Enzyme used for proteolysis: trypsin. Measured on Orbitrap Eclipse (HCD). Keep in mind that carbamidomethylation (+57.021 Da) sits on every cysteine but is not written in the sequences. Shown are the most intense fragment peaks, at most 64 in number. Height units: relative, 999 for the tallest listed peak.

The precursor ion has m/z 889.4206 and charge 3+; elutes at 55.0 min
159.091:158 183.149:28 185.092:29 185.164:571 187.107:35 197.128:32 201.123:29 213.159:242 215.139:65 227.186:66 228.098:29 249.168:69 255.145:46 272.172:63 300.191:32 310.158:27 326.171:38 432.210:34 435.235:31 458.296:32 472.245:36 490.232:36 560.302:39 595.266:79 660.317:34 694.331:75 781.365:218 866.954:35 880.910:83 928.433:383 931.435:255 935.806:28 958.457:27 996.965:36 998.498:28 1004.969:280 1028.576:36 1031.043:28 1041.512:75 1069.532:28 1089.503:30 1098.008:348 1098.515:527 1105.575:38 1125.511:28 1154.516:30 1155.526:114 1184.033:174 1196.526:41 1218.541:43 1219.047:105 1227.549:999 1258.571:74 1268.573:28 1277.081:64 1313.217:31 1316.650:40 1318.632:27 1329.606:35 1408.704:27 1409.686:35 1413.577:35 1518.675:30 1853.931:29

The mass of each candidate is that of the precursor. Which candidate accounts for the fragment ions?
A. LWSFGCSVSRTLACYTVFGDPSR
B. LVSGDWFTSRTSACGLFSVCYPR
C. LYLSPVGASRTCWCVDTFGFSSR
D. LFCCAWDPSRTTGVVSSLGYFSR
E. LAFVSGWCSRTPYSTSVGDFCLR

Candidate B: LVSGDWFTSRTSACGLFSVCYPR.

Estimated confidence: firm
Matched peaks:
mz,ion
1227.549,y21++
185.164,a2
1098.515,y18++ iso1
928.433,y7
1098.008,y18++
1004.969,y17++
931.435,y16++
213.159,b2
781.365,y6
1184.033,y20++
159.091,Imm-W
1155.526,y19++
1219.047,y21-NH3++
880.910,y15++
595.266,y4
1041.512,y8
694.331,y5
1258.571,y10
1277.081,y22++
272.172,y2
255.145,y2-NH3
1218.541,y21-H2O++
472.245,b5
1329.606,y11
187.107,internal VS
660.317,b12-H2O++
300.191,b3
435.235,y3
1089.503,y18-NH3++
1268.573,y22-NH3++